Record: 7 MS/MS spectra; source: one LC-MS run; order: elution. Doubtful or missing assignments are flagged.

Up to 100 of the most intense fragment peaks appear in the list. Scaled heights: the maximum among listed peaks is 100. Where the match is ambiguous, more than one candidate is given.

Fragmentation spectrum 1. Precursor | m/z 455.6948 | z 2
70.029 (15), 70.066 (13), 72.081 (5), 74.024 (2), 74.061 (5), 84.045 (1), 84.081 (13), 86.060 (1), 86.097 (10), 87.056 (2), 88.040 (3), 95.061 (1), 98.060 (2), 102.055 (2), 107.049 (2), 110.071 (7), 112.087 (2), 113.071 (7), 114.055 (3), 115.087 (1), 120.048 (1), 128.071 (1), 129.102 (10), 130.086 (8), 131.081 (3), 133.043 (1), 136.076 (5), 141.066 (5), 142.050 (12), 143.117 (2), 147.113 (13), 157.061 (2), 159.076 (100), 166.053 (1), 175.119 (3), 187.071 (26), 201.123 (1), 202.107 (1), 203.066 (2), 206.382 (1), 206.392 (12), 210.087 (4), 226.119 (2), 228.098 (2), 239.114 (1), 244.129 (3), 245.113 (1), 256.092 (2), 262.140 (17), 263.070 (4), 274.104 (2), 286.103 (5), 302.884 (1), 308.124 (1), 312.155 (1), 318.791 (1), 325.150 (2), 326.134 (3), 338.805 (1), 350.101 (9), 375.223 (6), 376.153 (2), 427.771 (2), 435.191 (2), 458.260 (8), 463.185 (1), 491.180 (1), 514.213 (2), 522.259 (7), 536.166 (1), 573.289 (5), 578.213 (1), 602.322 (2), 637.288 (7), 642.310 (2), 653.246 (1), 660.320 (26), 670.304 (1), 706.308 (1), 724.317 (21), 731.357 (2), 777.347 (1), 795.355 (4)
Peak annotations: y1 +K = 147.113, y2 +D = 262.140, y3 +I = 375.223, y4 +M[+15.9949] = 522.259, y5 +D = 637.288, y6 +S = 724.317, y7 +A = 795.355, b2 +N[+0.9840]A = 187.071, b3 +S = 274.104, b5 +DM[+15.9949] = 536.166, y1-H2O = 129.102, y1-NH3 = 130.086, y2-H2O = 244.129, y2-NH3 = 245.113, y4-CH4SO = 458.260, y5-CH4SO = 573.289, y6-CH4SO = 660.320, y6-H2O = 706.308, y7-CH4SO = 731.357, y7-H2O = 777.347, b3-H2O = 256.092, a1 = 88.040, a2 = 159.076, int(SD) = 203.066, int(DM[+15.9949]) = 263.070, int(SDM[+15.9949]) = 350.101, int(DM[+15.9949]I) = 376.153, int(SDM[+15.9949]I) = 463.185, int(DM[+15.9949]ID) = 491.180, immonium K-NH3 = 84.081, immonium L/I = 86.097
Rank 1: N[+0.9840]ASDM[+15.9949]IDK
Confidence: 0.99
Alternatives: none close
Modified residues: deamidation on N1 and oxidation on M5
Share of listed intensity explained: 67%
Backbone bonds with an ion: 7 of 7
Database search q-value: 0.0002
Source protein: ATP synthase F(1) complex subunit gamma, mitochondrial (Atp5f1c, Q91VR2)
Organism: Mus musculus
Residues the ladder does not order: none

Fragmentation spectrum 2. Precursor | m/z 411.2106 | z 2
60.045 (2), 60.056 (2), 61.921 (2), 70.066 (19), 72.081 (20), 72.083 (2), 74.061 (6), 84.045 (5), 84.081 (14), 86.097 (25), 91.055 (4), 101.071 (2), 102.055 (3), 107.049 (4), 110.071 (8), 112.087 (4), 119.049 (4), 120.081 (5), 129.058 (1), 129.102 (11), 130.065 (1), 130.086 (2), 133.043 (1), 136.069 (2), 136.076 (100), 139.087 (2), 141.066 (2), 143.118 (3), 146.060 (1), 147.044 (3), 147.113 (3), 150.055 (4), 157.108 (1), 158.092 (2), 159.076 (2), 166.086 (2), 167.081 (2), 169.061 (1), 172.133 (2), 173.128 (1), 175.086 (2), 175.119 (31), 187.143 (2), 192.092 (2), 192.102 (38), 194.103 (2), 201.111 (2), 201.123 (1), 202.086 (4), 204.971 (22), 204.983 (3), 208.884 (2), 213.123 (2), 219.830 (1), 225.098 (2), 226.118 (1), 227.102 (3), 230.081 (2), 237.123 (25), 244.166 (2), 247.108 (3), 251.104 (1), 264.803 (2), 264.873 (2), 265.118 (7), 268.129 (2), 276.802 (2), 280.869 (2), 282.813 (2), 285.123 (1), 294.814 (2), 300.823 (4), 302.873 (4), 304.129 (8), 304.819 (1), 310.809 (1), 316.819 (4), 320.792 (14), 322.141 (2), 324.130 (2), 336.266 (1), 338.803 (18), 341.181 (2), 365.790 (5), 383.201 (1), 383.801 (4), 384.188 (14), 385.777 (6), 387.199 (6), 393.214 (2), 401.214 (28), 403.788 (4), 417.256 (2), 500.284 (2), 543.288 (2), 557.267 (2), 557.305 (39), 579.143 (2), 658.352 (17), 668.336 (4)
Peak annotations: nothing assigned
Rank 1: no confident match

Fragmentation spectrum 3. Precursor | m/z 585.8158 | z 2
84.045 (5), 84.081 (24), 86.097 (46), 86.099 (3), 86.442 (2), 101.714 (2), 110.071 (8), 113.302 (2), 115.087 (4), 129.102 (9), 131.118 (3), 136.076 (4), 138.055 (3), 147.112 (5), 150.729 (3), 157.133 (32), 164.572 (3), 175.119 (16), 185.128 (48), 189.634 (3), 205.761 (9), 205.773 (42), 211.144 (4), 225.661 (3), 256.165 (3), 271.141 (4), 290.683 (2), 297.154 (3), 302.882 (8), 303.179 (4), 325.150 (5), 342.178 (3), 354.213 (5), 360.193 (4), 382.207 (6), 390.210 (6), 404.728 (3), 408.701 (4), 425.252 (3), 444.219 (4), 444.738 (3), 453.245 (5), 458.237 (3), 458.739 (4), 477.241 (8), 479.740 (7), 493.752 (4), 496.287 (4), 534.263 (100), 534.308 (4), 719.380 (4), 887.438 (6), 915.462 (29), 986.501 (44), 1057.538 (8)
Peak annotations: y1 +R = 175.119, y2 +Q = 303.179, y3 +S = 390.210, y4 +S = 477.241, y5 +G = 534.263, y7 +GK = 719.380, y7++ = 360.193, y9 +D[-18.0106]V = 915.462, y9++ = 458.237, y10 +A = 986.501, y10++ = 493.752, y11 +A = 1057.538, b2 +LA = 185.128, b3 +A = 256.165, b9-H2O++ = 382.207, a2 = 157.133, int(AD[-18.0106]VG) = 325.150, immonium Q-NH3 = 84.045, immonium K-NH3 = 84.081, immonium L/I = 86.097
Rank 1: LAAD[-18.0106]VGKGSSQR
Confidence: 0.85
Alternatives: none close
Modified residues: dehydration on D4
Share of listed intensity explained: 68%
Backbone bonds with an ion: 9 of 11
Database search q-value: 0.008
Source protein: ADP/ATP translocase 1 (Slc25a4, P48962)
Organism: Mus musculus
Residues the ladder does not order: D4-V5, G6-K7

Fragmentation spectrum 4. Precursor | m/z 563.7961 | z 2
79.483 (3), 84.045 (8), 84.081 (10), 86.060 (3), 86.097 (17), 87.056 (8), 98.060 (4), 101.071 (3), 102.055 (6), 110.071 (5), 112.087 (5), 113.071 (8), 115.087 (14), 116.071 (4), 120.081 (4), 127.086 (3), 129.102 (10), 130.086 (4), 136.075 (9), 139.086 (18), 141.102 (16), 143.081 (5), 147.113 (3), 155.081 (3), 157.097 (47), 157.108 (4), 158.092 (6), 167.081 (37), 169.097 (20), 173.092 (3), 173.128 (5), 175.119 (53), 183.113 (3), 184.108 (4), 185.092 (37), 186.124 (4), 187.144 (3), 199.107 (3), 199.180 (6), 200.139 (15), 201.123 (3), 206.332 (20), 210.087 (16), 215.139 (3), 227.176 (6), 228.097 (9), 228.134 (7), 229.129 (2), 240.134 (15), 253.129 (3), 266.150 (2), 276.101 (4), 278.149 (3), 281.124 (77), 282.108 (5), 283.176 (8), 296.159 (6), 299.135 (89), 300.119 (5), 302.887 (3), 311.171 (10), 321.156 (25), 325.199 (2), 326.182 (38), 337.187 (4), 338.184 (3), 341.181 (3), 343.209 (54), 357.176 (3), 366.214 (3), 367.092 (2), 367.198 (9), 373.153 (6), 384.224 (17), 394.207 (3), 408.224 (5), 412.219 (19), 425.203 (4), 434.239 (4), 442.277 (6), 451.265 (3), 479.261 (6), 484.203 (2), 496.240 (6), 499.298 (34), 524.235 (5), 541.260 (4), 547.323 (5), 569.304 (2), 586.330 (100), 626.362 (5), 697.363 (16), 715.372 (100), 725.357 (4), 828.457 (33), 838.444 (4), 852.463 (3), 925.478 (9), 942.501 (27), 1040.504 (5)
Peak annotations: y1 +R = 175.119, y3 +PA = 343.209, y4 +V = 442.277, y5 +G = 499.298, y6 +S = 586.330, y7 +E = 715.372, y8 +L = 828.457, y9 +N = 942.501, b1 +[+26.0157]-A = 98.060, b2 +S = 185.092, b3 +N = 299.135, b4 +L = 412.219, b5 +E = 541.260, y1-H2O = 157.108, y1-NH3 = 158.092, y2-NH3 = 229.129, y3-H2O = 325.199, y3-NH3 = 326.182, y6-NH3 = 569.304, y7-H2O = 697.363, y9-NH3 = 925.478, b2-H2O = 167.081, b3-H2O = 281.124, b3-NH3 = 282.108, b4-H2O = 394.207, b5-NH3 = 524.235, a2 = 157.097, a4 = 384.224, int(PA-CO) = 141.102, int(PA) = 169.097, int(NL-CO) = 200.139, int(NL) = 228.134, int(SGVP) = 341.181, int(NLE) = 357.176, immonium E-H2O = 84.045, immonium L/I = 86.097, immonium N = 87.056, immonium E = 102.055, immonium R-NH3 = 112.087
Rank 1: [+26.0157]-ASNLESGVPAR
Confidence: 0.85
Alternatives: none close
Modified residues: an acetaldehyde adduct on the N-terminus
Share of listed intensity explained: 72%
Backbone bonds with an ion: 9 of 10
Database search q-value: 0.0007
Residues the ladder does not order: P9-A10

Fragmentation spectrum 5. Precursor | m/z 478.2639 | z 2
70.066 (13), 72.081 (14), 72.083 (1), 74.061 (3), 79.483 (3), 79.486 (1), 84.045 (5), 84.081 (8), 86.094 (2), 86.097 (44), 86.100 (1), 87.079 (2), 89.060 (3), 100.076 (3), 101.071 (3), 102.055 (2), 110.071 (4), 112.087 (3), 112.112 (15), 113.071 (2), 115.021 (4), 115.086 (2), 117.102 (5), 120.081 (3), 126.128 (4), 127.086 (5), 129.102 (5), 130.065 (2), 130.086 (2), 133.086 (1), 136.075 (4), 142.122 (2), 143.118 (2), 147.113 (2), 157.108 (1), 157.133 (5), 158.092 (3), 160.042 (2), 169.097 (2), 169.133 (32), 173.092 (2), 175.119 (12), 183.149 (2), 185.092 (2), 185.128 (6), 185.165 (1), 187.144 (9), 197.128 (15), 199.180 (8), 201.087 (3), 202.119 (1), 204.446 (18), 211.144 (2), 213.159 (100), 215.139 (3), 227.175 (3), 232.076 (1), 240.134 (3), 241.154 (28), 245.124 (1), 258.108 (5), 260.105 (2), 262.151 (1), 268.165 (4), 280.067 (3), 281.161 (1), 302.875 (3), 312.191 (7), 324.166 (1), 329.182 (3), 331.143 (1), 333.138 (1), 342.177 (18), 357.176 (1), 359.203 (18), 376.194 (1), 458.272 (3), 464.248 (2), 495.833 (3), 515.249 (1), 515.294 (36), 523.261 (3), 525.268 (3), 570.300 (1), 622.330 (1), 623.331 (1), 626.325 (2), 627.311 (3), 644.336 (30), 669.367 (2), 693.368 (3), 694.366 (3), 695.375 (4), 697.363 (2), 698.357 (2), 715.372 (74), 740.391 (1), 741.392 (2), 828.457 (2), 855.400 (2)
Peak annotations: y1 +R = 175.119, y2 +S = 262.151, y3 +P = 359.203, y4 +V = 458.272, y5 +G = 515.294, y6 +E = 644.336, y7 +A = 715.372, y8 +L = 828.457, b2 +[+26.0157]-TL = 241.154, b3 +A = 312.191, y1-H2O = 157.108, y1-NH3 = 158.092, y2-NH3 = 245.124, y3-NH3 = 342.177, y6-H2O = 626.325, y6-NH3 = 627.311, y7-H2O = 697.363, a1 = 100.076, a2 = 213.159, int(LA-CO) = 157.133, int(VP-CO) = 169.133, int(AE-CO) = 173.092, int(PS) = 185.092, int(LA) = 185.128, int(VP) = 197.128, int(AE) = 201.087, int(AEG) = 258.108, int(AEGV) = 357.176, immonium P = 70.066, immonium V = 72.081, immonium T = 74.061, immonium E-H2O = 84.045, immonium L/I = 86.097, immonium E = 102.055, immonium R-NH3 = 112.087
Rank 1: [+26.0157]-TLAEGVPSR
Confidence: 0.80
Alternatives: none close

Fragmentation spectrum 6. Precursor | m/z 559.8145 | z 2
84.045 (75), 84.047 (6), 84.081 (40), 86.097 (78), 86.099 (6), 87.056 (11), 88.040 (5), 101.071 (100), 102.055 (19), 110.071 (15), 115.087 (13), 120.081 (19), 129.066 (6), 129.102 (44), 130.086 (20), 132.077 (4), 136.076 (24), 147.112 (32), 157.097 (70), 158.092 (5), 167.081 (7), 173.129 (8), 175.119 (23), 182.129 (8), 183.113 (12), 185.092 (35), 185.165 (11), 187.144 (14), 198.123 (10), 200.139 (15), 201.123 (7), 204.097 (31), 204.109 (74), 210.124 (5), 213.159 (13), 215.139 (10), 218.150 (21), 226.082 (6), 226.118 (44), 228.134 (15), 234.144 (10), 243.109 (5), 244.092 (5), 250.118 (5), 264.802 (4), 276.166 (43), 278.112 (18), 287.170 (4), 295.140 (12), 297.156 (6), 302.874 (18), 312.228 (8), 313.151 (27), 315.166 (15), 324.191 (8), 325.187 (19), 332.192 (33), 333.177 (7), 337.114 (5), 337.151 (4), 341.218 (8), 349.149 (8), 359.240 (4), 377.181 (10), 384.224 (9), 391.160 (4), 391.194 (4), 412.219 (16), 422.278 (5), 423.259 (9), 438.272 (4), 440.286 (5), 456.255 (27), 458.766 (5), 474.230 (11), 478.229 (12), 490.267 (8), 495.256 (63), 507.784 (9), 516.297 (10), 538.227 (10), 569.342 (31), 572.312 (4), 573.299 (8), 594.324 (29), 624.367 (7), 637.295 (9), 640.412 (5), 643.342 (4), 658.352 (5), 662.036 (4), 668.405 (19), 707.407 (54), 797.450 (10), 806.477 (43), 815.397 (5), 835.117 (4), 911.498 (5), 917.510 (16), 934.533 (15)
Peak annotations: y1 +K = 147.112, y2 +A = 218.150, y3 +N = 332.192, y4 +Y = 495.256, y5 +V = 594.324, y6 +L = 707.407, y7 +V = 806.477, y8 +Q = 934.533, y9++ +P = 516.297, b2 +SP = 185.092, b3 +Q = 313.151, b4 +V = 412.219, b6 +LV = 624.367, y1-H2O = 129.102, y1-NH3 = 130.086, y2-H2O = 200.139, y2-NH3 = 201.123, y3-NH3 = 315.166, y4-NH3 = 478.229, y8-NH3 = 917.510, y9-NH3++ = 507.784, b2-H2O = 167.081, b3-H2O = 295.140, a2 = 157.097, a4 = 384.224, int(VLV) = 312.228, int(PQV) = 325.187, int(QVL) = 341.218, int(YNA) = 349.149, int(VYN) = 377.181, int(PQVL) = 438.272, int(QVLV) = 440.286, int(LVYN) = 490.267, immonium Q-NH3 = 84.045, immonium K-NH3 = 84.081, immonium L/I = 86.097, immonium N = 87.056, immonium Q = 101.071, immonium Y = 136.076
Rank 1: SPQVLVYNAK
Confidence: 0.75
Alternatives: none close

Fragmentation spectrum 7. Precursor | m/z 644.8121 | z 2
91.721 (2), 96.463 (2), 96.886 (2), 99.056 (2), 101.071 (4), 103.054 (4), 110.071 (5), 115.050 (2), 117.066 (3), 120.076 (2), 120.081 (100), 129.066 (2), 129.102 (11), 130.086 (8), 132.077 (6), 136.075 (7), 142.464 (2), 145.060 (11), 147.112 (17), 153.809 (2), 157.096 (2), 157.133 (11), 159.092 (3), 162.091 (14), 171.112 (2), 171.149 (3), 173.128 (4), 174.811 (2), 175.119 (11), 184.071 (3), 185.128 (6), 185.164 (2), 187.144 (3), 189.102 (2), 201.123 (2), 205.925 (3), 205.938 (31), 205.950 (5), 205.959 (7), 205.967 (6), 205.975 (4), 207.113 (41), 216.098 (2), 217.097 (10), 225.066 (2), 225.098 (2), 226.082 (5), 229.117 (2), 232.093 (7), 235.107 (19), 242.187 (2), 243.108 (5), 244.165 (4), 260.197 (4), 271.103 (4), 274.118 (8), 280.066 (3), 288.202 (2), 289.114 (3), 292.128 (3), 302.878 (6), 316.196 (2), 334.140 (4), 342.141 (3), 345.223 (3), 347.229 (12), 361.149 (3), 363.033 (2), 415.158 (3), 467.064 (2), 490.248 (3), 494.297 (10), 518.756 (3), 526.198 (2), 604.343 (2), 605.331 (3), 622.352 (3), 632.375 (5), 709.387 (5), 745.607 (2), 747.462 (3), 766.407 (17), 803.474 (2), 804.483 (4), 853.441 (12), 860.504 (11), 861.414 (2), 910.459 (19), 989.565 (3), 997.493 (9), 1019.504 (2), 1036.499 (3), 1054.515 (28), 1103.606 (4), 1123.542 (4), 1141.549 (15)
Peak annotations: y1 +K = 147.112, y2 +L = 260.197, y3 +S = 347.229, y4 +F = 494.297, y5 +Q = 622.352, y6 +S = 709.387, y7 +G = 766.407, y8 +S = 853.441, y9 +G = 910.459, y10 +S = 997.493, y11 +G = 1054.515, y12 +S = 1141.549, b2 +FS = 235.107, b3 +G = 292.128, y1-H2O = 129.102, y1-NH3 = 130.086, y2-H2O = 242.187, y5-H2O = 604.343, y5-NH3 = 605.331, y10-H2O++ = 490.248, y11-H2O = 1036.499, y11-H2O++ = 518.756, y12-H2O = 1123.542, b2-H2O = 217.097, b3-H2O = 274.118, b4-H2O = 361.149, a2 = 207.113, int(SG-CO) = 117.066, int(SG) = 145.060, int(SL-CO) = 173.128, int(SL) = 201.123, int(SQ) = 216.098, int(SGS) = 232.093, int(SGSG) = 289.114, immonium Q = 101.071, immonium F = 120.081
Rank 1: FSGSGSGSQFSLK
Confidence: 0.75
Alternatives: none close

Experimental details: organism=Mus musculus. Co-immunoprecipitation proteomics from mouse hearts to examine interaction partners of BCKDH complex component DBT and of MCCA in wild type versus mitolnc-deficient mice. Specific antibody pull-downs are compared with IgG control pull-downs, with three biological replicates per group, each analysed as several runs. The sample: genotype: wild type; treatment: IgG control pull-down. Protease for the digest: trypsin. Fragmentation: HCD; instrument: Q Exactive.